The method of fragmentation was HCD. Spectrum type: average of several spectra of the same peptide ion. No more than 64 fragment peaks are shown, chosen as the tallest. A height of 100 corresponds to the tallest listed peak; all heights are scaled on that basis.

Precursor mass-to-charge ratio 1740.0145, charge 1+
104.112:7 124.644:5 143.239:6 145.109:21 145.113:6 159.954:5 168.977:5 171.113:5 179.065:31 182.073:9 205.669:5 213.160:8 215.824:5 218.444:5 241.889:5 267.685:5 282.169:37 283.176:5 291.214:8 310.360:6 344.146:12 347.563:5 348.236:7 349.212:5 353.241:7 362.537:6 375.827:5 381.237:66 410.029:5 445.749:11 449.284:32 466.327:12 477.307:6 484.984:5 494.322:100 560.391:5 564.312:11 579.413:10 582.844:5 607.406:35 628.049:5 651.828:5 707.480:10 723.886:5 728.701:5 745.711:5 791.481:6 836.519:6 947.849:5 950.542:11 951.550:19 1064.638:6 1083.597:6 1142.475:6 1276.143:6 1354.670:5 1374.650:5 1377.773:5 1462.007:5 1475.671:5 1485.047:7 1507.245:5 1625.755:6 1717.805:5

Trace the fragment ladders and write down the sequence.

The neutral mass is 1739.007 Da for the 1+ precursor at m/z 1740.0145.

y series, C-terminal residue first, counted from water plus a proton (19.018):
y1 291.214: +272.196 = K(+144.10)
y2 348.236: +57.022 = G
y3 449.284: +101.048 = T
y4 564.312: +115.028 = D
From the last y ion to the whole peptide (MH+): 1175.70 = residues not identified by this step

b ions in order from the N-terminus, measured from a proton (1.007):
b1 282.169: +281.162 = H with the terminal +144.10
b2 381.237: +99.068 = V
b3 494.322: +113.085 = L/I
b4 607.406: +113.084 = L/I
b ion 950.542: +343.136 = residues not identified by this step

The complement of y 564.312 lies 226.17 from b 950.542: perhaps L/I + L/I

These singly charged ions give only part of the sequence: [+144.1021]-HVLL[343.136 Da][226.17 Da]DTGK[+144.1021]. Any L could be I.

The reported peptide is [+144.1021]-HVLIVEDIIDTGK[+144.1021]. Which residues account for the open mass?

VED accounts for the 343.136 gap (calc. 343.138).
II accounts for the 226.17 gap (calc. 226.168).
Peptide mass: 1739.007 Da (calculated).

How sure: 0.99
Assignments: 145.11 is whole tag; 213.16 is int(VL); 282.17 is b1; 283.18 is b1 isotope; 291.21 is y1; 344.15 is int(VED); 348.24 is y2; 353.24 is a2; 381.24 is b2; 449.28 is y3; 466.33 is a3; 494.32 is b3; 564.31 is y4; 579.41 is a4; 607.41 is b4; 950.54 is b7